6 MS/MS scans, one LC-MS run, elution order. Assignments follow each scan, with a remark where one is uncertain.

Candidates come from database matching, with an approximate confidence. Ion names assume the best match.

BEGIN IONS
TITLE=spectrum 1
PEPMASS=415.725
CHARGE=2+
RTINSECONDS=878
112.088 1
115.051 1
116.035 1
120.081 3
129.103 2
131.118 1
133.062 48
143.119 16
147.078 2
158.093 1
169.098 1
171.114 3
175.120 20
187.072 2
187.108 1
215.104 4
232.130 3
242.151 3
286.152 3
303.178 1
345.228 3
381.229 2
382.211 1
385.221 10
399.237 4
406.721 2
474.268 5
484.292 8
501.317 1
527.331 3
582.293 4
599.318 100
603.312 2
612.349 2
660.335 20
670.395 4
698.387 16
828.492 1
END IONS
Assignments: y1 +N 133.062, y2 +V 232.130, b3 +RID 385.221, b4 +V 484.292, b5 +D 599.318, b6 +V 698.387, y1-H2O 115.051, y1-NH3 116.035, y2-NH3 215.104, b5-NH3 582.293, a6 670.395, precursor-H2O++ 406.721, immonium R-NH3 112.088
Rank 1: RIDVDVN (probable)
Formula: C34H59N11O13
Theoretical neutral mass: 829.4294 Da
Matched intensity: 66%
Measured neutral mass: 829.435 Da

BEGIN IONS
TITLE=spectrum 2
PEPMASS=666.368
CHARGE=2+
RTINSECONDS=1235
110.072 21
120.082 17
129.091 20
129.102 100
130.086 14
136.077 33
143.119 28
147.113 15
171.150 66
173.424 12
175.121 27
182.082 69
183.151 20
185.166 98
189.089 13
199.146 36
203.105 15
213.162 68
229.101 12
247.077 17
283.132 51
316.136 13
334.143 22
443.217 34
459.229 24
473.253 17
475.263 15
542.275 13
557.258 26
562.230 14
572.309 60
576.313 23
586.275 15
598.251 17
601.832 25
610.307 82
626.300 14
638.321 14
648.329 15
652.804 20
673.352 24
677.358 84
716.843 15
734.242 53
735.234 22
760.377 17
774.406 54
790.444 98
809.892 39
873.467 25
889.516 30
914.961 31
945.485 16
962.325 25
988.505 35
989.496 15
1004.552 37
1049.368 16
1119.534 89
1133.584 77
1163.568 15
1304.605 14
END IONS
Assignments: y1 +R 175.121, y5 475.263, y6 +T 576.313, y7 +T 677.358, y8 +I 790.444, y9 +V 889.516, y10 +D 1004.552, y11 +E 1133.584, b2 +VV 199.146, b4 +ED 443.217, b5 +V 542.275, a2 171.150
Rank 1: VVEDVITTGGSVR (secure)
Formula: C56H98N16O21
Theoretical neutral mass: 1330.7092 Da
Matched intensity: 26%
Measured neutral mass: 1330.721 Da

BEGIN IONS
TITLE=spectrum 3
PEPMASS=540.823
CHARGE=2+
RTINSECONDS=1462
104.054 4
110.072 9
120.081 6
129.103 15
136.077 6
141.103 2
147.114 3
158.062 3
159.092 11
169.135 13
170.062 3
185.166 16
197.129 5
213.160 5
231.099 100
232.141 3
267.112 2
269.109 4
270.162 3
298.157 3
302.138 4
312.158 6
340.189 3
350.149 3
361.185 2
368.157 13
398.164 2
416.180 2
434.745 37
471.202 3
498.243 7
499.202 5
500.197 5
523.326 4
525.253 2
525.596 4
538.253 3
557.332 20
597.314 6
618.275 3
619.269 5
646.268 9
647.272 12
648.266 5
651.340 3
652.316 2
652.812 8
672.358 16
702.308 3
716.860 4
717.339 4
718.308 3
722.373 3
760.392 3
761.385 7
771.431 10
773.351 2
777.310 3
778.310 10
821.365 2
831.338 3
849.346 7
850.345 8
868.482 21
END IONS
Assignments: y1 +K 147.114, y5 557.332, y6 +D 672.358, y7 +V 771.431, y8 +P 868.482, y8++ 434.745, b2 +VL 213.160, y1-H2O 129.103, y5-H2O++ 270.162, a2 185.166, PVD internal 312.158, PEL internal 340.189, PVDPE internal 538.253, PVDPEL internal 651.340
Rank 1: VLPVDPELAK (secure)
Formula: C50H85N11O15
Theoretical neutral mass: 1079.6227 Da
Matched intensity: 32%
Measured neutral mass: 1079.631 Da

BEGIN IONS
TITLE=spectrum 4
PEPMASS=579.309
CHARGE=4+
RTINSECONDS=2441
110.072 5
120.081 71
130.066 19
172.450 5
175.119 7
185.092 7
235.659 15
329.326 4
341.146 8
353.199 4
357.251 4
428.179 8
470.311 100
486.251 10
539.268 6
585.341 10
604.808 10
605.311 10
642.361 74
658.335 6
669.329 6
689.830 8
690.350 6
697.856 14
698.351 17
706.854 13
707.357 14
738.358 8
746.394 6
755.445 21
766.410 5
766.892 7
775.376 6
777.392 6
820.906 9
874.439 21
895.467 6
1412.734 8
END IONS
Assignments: y1 +R 175.119, y4 +PVV 470.311, y4++ 235.659, y5 +D 585.341, y6 +G 642.361, y7 +I 755.445, b2 +SP 185.092, b4 +EN 428.179, b7 +PLH 775.376, b8 +V 874.439, b9++ +P 486.251, b13++ 706.854, b13-H2O++ 697.856, PEN internal 341.146, immonium H 110.072, immonium F 120.081, b13-H2O++ M+1 698.351, b13++ M+1 707.357
Rank 1: SPENPLHVPPWTGFIGDPVVR (secure)
Formula: C108H160N28O29
Theoretical neutral mass: 2313.1906 Da
Matched intensity: 75%
Measured neutral mass: 2313.207 Da

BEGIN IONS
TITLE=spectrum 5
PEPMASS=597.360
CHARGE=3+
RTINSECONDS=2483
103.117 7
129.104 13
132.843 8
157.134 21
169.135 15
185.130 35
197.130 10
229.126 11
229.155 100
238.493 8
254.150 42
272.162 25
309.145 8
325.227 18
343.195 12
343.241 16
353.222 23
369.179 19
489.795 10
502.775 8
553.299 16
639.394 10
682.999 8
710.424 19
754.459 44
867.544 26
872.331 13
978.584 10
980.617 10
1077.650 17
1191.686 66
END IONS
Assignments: y2 +PL 229.155, y3 +N 343.195, y7 754.459, y8 +I 867.544, y9 +L 980.617, y14++ 710.424, b2 +IA 185.130, b3 +S 272.162, b3-H2O 254.150, b4-H2O 353.222, a2 157.134, VP-CO internal 169.135, VP internal 197.130, PVGD internal 369.179, PVGDAL internal 553.299
Rank 1: IASVPVGDALIGRVVNPL (probable)
Formula: C81H140N22O23
Theoretical neutral mass: 1789.0462 Da
Matched intensity: 65%
Measured neutral mass: 1789.058 Da

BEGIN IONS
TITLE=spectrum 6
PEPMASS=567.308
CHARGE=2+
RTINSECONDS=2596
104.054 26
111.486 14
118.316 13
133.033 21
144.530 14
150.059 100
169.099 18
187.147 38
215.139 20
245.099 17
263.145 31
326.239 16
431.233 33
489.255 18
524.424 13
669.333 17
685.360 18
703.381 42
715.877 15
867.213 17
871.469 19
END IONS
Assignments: y1 +M 150.059, y2 +L 263.145, y4 +PA 431.233, b2 +TL 215.139, b7 703.381, b9 +PA 871.469, a2 187.147, AP internal 169.099, immonium M 104.054
Rank 1: TLGFVNAPALM (favoured)
Measured neutral mass: 1132.601 Da

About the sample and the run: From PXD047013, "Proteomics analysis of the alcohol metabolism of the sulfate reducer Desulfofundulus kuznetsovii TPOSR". organism=Desulfofundulus sp. TPOSR. Experimental condition: strain: TPOSR (DSM 110707); genome: GCF_011393055.1; material: cells; treatment: methanol (20 mM) as electron donor; time: mid-exponential phase. Proteins were subjected to digestion with trypsin. For these measurements the instrument was Orbitrap Exploris 480 and fragmentation was done by HCD.